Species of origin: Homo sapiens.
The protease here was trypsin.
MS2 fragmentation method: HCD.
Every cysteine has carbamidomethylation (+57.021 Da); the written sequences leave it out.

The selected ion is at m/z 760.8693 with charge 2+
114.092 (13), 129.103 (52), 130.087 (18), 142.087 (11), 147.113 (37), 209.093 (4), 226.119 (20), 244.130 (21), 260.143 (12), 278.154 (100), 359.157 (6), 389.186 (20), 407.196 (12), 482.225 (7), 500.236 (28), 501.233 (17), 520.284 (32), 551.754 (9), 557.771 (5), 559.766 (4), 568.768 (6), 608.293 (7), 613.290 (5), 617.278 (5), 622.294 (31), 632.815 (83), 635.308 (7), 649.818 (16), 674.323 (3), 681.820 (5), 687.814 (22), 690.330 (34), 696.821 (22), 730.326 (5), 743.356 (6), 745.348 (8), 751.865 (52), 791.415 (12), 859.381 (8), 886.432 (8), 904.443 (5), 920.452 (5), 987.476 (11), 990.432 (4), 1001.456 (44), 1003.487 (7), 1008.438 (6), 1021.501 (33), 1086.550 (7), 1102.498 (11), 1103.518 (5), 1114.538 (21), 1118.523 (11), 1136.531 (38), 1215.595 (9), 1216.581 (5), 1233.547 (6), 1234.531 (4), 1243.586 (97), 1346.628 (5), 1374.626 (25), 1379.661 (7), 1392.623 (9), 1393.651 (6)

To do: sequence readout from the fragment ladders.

A neutral mass of 1519.724 Da follows from the precursor at m/z 760.8693 with charge 2+.

y series, reading in from the C-terminus, initial value water plus a proton (19.018):
y1 147.113: +128.095 = K
y2 278.154: +131.041 = M
y3 407.196: +129.042 = E
y4 520.284: +113.088 = L/I
y5 635.308: +115.024 = D
y6 791.415: +156.107 = R
y7 920.452: +129.037 = E
y8 1021.501: +101.049 = T
y9 1136.531: +115.030 = D
y11 1379.661: +243.130 = a gap consistent with D + K, or R + S
Final y -> MH+: 141.07 = V with the terminal +42.01

b ions read from the N-terminal end; the starting point is a proton (1.007):
b1 142.087: +141.080 = V with the terminal +42.01
b ion 500.236: +358.149 = a gap, left open
b ion 730.326: +230.090 = a gap consistent with E + T, or M + V
b ion 886.432: +156.106 = R
b ion 1001.456: +115.024 = D
b ion 1114.538: +113.082 = L/I
b ion 1243.586: +129.048 = E
b ion 1374.626: +131.040 = M
From the end of the b ladder to the whole peptide (MH+, less water): 128.09 = K

Reading, N- to C-terminus: [Acetyl]-V<243.130>DTERDLEMK (unresolved stretches are given as masses). Each L may be isoleucine.

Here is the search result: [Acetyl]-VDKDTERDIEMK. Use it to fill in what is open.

243.130 = DK (calculated 243.122)
Its calculated mass is 1519.719 Da, and the precursor gives 1519.724.

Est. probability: 99%
Peak identities: 114.092 -> a1+; 129.103 -> y1-H2O+; 130.087 -> y1-NH3+; 142.087 -> b1+; 147.113 -> y1+; 244.130 -> int. DK; 260.143 -> y2-H2O+; 278.154 -> y2+; 359.157 -> int. DKD; 389.186 -> y3-H2O+; 407.196 -> y3+; 482.225 -> b4-H2O+; 500.236 -> b4+; 501.233 -> b8++; 520.284 -> y4+; 557.771 -> b9++; 559.766 -> y9-H2O++; 568.768 -> y9++; 613.290 -> b10-H2O++; 622.294 -> b10++; 632.815 -> y10++; 635.308 -> y5+; 681.820 -> y11-NH3++; 687.814 -> b11++; 690.330 -> y11++; 730.326 -> b6+; 751.865 -> parent-H2O++; 791.415 -> y6+; 886.432 -> b7+; 920.452 -> y7+; 1001.456 -> b8+; 1003.487 -> y8-H2O+; 1021.501 -> y8+; 1086.550 -> a9+; 1114.538 -> b9+; 1118.523 -> y9-H2O+; 1136.531 -> y9+; 1215.595 -> a10+; 1243.586 -> b10+; 1346.628 -> a11+; 1374.626 -> b11+; 1379.661 -> y11+